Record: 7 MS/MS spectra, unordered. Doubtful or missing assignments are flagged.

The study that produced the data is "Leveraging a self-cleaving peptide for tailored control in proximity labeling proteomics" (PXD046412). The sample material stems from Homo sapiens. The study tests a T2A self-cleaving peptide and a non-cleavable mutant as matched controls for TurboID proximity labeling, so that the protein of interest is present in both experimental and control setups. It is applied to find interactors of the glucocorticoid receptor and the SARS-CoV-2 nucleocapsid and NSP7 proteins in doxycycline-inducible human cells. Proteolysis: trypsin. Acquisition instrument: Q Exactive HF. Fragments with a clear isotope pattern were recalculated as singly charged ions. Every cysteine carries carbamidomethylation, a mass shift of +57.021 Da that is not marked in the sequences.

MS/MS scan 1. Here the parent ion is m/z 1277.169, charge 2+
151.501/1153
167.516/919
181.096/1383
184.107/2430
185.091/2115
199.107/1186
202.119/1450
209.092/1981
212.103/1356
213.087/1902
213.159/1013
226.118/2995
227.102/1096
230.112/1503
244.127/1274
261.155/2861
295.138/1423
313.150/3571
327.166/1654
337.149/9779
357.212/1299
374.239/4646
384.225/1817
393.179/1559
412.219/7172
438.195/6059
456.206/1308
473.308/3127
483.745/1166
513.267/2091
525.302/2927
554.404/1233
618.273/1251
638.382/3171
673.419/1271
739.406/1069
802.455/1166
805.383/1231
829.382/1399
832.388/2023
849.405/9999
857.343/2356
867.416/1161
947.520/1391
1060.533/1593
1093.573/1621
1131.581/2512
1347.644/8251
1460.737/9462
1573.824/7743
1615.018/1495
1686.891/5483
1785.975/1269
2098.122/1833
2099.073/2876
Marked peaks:
261.155 y2
374.239 y3
473.308 y4
673.419 y6
802.455 y7
1060.533 y9
1131.581 y10
1347.644 y12
1460.737 y13
1573.824 y14
1686.891 y15
1785.975 y16
2098.122 y19
227.102 b2
456.206 b4
867.416 b8
1093.573 b10
244.127 y2-NH3
357.212 y3-NH3
209.092 b2-H2O
337.149 b3-H2O
438.195 b4-H2O
849.405 b8-H2O
199.107 a2
327.166 a3
202.119 int QT-CO
212.103 int QT-H2O
213.159 int VI
226.118 int PQ
230.112 int QT
295.138 int PTN-H2O
313.150 int PTN
412.219 int PTNV
525.302 int PTNVI
638.382 int PTNVII
Best match: EPQTPTNVIILSEAEEESLVLNK 99%
Backbone bonds with an ion: 14 of 22 | From protein: Nuclear pore complex protein Nup88 (NUP88, Q99567) | Position in protein: 204-226 | Species: Homo sapiens

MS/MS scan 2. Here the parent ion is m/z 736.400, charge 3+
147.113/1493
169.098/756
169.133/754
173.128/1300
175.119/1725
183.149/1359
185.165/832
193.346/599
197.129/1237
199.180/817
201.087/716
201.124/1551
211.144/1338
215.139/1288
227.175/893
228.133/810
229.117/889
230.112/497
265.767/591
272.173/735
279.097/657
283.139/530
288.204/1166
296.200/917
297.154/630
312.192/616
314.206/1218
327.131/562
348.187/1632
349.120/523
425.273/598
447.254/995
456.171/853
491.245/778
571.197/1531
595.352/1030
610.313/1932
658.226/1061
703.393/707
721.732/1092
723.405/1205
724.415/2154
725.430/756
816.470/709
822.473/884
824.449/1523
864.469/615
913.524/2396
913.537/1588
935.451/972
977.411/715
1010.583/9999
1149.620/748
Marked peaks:
147.113 y1
491.245 y5
703.393 y7
816.470 y8
913.537 y9
1010.583 y10
201.124 b2
314.206 b3
296.200 b3-H2O
173.128 a2
327.131 int PND
456.171 int PNDE
571.197 int PNDED
658.226 int PNDEDS
Best match: ISLLPNDEDSLPPLLVASGEK 90%
Backbone bonds with an ion: 8 of 20 | From protein: Zinc finger FYVE domain-containing protein 16 (ZFYVE16, Q7Z3T8) | Position in protein: 1012-1032 | Species: Homo sapiens

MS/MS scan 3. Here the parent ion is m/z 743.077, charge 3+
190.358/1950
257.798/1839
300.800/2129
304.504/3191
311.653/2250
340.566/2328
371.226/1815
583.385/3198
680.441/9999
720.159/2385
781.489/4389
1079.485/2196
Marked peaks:
583.385 y5
680.441 y6
781.489 y7
Best match: MSVQPTVSLGGFEITPPVVLR 60%

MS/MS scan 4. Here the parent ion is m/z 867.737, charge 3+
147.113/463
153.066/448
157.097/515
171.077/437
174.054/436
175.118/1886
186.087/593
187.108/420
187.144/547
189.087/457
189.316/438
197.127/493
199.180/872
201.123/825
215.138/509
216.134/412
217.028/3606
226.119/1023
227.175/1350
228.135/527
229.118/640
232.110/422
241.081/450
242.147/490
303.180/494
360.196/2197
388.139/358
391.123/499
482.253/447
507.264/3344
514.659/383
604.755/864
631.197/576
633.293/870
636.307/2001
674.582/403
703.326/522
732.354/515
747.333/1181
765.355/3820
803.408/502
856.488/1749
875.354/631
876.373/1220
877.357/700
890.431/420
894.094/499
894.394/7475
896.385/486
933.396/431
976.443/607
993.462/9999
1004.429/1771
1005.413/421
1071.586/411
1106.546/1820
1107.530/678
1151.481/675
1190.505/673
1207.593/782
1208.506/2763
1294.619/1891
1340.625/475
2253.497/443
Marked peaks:
175.118 y1
303.180 y2
360.196 y3
507.264 y4
636.307 y5
765.355 y6
894.394 y7
993.462 y8
1106.546 y9
1207.593 y10
1294.619 y11
227.175 b2
747.333 b6
1004.429 b8
1151.481 b9
1208.506 b10
876.373 y7-H2O
877.357 y7-NH3
976.443 y8-NH3
1190.505 b10-H2O
199.180 a2
157.097 int GV
171.077 int ST-H2O
186.087 int GQ
187.108 int VS
187.144 int TL-CO
189.087 int ST
197.127 int TL-H2O
201.123 int VE-CO
215.138 int TL
229.118 int VE
Best match: LLEEM(ox)DQEFGVSTLVEEEFGQR 99%
Backbone bonds with an ion: 16 of 21 | From protein: U4/U6.U5 tri-snRNP-associated protein 1 (SART1, O43290) | Position in protein: 223-244 | Species: Homo sapiens

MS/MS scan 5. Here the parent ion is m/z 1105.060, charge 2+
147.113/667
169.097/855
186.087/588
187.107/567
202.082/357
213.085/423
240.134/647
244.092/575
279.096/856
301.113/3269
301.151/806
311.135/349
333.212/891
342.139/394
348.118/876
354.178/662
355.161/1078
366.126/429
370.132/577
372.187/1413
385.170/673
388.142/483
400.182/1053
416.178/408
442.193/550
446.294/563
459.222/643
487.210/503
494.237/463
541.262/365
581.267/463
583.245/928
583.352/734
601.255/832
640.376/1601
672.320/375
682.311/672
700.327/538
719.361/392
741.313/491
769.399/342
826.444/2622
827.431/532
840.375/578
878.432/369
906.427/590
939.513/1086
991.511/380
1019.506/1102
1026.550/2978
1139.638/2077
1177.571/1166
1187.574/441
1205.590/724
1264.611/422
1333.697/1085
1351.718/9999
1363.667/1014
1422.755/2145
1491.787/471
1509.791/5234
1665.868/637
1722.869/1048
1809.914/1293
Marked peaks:
147.113 y1
333.212 y3
446.294 y4
583.352 y5
640.376 y6
826.444 y8
939.513 y9
1026.550 y10
1139.638 y11
1351.718 y13
1422.755 y14
1509.791 y15
1665.868 y17
1722.869 y18
1809.914 y19
186.087 b3
301.113 b4
400.182 b5
487.210 b6
601.255 b8
700.327 b9
1333.697 y13-H2O
1491.787 y15-H2O
583.245 b8-H2O
682.311 b9-H2O
840.375 b11-H2O
372.187 a5
169.097 int AP
187.107 int VS
202.082 int SGG
213.085 int PD
244.092 int GAD
301.151 int VSGG
Best match: GGADVSGGVSAPDISLGEGHLSVK 99%
Backbone bonds with an ion: 18 of 23 | From protein: Neuroblast differentiation-associated protein AHNAK (AHNAK, Q09666) | Position in protein: 5568-5591 | Species: Homo sapiens

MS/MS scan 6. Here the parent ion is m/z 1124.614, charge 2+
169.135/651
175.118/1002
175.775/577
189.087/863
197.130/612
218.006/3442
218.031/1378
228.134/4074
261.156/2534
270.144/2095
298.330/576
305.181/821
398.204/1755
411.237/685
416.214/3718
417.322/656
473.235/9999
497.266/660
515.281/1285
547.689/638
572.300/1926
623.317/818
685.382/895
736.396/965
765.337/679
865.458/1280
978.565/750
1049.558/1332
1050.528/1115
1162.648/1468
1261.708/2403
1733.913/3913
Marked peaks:
261.156 y3
473.235 y5
572.300 y6
685.382 y7
1733.913 y18
189.087 b2
416.214 b4
515.281 b5
270.144 b3-H2O
398.204 b4-H2O
497.266 b5-H2O
169.135 int VP-CO
197.130 int VP
228.134 int VQ
Best match: TSVQVPSPANGVIEALLVPDGGK 90%
Backbone bonds with an ion: 7 of 22 | From protein: Dihydrolipoyllysine-residue succinyltransferase component of 2-oxoglutarate dehydrogenase complex, mitochondrial (DLST, P36957) | Position in protein: 111-133 | Species: Homo sapiens

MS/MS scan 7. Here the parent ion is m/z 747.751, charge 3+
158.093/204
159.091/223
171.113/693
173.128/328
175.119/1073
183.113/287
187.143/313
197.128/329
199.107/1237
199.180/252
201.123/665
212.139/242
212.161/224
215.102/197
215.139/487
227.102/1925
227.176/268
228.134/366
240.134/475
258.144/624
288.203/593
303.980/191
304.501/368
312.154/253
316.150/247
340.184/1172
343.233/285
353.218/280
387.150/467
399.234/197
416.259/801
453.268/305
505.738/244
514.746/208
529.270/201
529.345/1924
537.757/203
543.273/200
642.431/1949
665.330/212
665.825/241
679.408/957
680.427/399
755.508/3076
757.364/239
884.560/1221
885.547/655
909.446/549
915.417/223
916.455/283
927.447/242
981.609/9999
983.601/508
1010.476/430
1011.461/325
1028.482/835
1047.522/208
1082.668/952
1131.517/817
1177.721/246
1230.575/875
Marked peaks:
175.119 y1
288.203 y2
416.259 y3
529.345 y4
642.431 y5
755.508 y6
884.560 y7
981.609 y8
1082.668 y9
171.113 b2
258.144 b3
543.273 b6
757.364 b8
158.093 y1-NH3
399.234 y3-NH3
1177.721 y10-H2O
240.134 b3-H2O
353.218 b4-H2O
927.447 b10-H2O
1028.482 b11-H2O
173.128 int SL-CO
183.113 int SL-H2O
187.143 int TL-CO
197.128 int TL-H2O
199.107 int TP
199.180 int LL-CO
201.123 int SL
215.102 int DV
215.139 int TL
227.102 int PE
227.176 int LL
340.184 int PEL
387.150 int GDVD
453.268 int PELL
Best match: LGSLGDVDSTTLTPELLLQIR 99%
Backbone bonds with an ion: 13 of 20 | From protein: Sec1 family domain-containing protein 2 (SCFD2, Q8WU76) | Position in protein: 197-217 | Species: Homo sapiens